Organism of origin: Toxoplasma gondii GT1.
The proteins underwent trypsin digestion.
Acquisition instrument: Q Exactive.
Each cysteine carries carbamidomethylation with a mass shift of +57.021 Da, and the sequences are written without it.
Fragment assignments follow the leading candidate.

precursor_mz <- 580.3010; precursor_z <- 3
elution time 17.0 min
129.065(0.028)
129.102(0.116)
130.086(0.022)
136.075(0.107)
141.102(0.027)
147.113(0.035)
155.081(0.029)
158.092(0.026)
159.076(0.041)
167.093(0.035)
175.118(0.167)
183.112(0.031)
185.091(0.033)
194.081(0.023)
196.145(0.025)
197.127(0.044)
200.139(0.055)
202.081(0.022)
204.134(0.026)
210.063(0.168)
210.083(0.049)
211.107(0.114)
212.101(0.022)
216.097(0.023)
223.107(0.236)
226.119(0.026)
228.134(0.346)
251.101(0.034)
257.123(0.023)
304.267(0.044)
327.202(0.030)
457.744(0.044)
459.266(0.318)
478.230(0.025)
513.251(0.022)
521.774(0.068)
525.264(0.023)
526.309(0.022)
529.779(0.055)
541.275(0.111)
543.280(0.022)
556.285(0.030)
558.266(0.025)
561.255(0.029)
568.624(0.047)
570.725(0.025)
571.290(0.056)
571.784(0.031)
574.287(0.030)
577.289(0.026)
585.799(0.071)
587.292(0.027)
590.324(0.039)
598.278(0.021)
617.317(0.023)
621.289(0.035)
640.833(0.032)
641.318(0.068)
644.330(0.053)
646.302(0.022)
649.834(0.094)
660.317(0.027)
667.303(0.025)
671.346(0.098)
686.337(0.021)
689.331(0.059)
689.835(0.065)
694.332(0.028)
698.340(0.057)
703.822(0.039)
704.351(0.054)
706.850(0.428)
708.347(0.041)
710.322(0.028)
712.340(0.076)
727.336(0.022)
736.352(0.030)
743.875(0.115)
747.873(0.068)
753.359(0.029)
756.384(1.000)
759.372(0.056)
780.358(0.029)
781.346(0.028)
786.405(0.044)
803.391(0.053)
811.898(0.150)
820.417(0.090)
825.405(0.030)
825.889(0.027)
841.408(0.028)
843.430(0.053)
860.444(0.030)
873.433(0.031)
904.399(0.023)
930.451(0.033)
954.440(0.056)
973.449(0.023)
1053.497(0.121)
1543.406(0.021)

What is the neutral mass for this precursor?
That works out to 1737.881 Da: (m/z − 1.00728) × 3.

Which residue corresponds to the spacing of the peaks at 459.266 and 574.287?
Gap: 115.021 | Match: asparagine (N) with deamidation | Residue mass: 115.027

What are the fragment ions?
y1 175.118, y4 459.266, y5 574.287, y6 671.346, y8 2+ 457.744, y9 2+ 521.774, y10 2+ 585.799, y11 2+ 649.834, y12 2+ 706.850, y13 2+ 756.384, y14 2+ 820.417, b2 228.134, b3 327.202, y1-NH3 158.092, y9-NH3 2+ 513.251, y10-NH3 2+ 577.289, y11-NH3 2+ 641.318, y12-NH3 2+ 698.340, y13-NH3 2+ 747.873, y14-NH3 2+ 811.898, b2-NH3 211.107, a2 200.139, int. QS 216.097, int. QQ 257.123

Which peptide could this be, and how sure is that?
VQVNQQQSRPN[+0.9840]ANVR (secure, 98%)

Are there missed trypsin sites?
There are none.

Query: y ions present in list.
y1, y4, y5, y6, y8, y9, y10, y11, y12, y13 and y14.

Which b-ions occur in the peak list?
b2 and b3.

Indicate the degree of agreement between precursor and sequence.
The theoretical m/z is 580.3030, which gives an error of -3.4 ppm.